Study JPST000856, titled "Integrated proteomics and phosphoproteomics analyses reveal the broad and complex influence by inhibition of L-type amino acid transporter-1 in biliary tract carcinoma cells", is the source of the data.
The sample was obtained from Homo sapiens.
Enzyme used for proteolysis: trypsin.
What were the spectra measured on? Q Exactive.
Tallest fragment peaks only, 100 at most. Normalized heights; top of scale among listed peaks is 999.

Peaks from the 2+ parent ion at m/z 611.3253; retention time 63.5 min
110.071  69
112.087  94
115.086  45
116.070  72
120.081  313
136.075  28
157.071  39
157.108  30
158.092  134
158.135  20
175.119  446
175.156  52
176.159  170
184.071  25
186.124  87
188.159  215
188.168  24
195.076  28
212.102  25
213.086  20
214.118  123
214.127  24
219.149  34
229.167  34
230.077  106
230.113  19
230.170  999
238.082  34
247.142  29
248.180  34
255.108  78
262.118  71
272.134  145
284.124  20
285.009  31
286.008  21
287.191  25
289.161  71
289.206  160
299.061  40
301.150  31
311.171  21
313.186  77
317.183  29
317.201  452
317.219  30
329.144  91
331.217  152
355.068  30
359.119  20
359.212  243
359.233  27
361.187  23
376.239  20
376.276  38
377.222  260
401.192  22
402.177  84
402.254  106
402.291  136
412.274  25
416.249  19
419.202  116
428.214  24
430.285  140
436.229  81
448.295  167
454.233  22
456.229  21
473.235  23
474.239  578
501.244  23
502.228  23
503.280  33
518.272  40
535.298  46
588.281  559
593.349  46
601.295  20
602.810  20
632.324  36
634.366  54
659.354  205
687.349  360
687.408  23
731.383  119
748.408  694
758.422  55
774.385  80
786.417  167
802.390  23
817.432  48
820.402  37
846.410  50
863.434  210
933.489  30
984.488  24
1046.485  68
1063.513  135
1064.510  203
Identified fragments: 175.119: y1+, 289.161: y2+, 436.229: y3+, 535.298: y4+, 634.366: y5+, 748.408: y6+, 863.434: y7+, 359.212: b1+, 474.239: b2+, 588.281: b3+, 687.349: b4+, 786.417: b5+, 933.489: b6+, 157.108: y1-H2O+, 158.092: y1-NH3+, 272.134: y2-NH3+, 419.202: y3-NH3+, 518.272: y4-NH3+, 731.383: y6-NH3+, 846.410: y7-NH3+, 456.229: b2-H2O+, 331.217: a1+, 659.354: a4+, 758.422: a5+, 602.810: prec-NH3++, 186.124: NV-CO internal, 214.118: NV internal, 219.149: VF-CO internal, 230.077: N(+0.98)N internal, 247.142: VF internal, 262.118: FN internal, 313.186: NVV internal, 329.144: N(+0.98)NV internal, 361.187: VFN internal, 428.214: N(+0.98)NVV internal, 112.087: imm R-NH3, 120.081: imm F, 230.170: tag ion
Best match: (+229.16)-EN(+0.98)NVVFNR [near certain]
Chemical formula: C50[13C]4H85N14[15N]O17
Monoisotopic mass: 1220.6352 Da
Bond coverage: 7 of 7
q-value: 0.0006
Protein: Mitochondrial import inner membrane translocase subunit TIM44 (TIMM44, O43615)
Residues: 250-257
Taxon: Homo sapiens
Neutral mass: 1220.636 Da
Order not shown by the fragments: none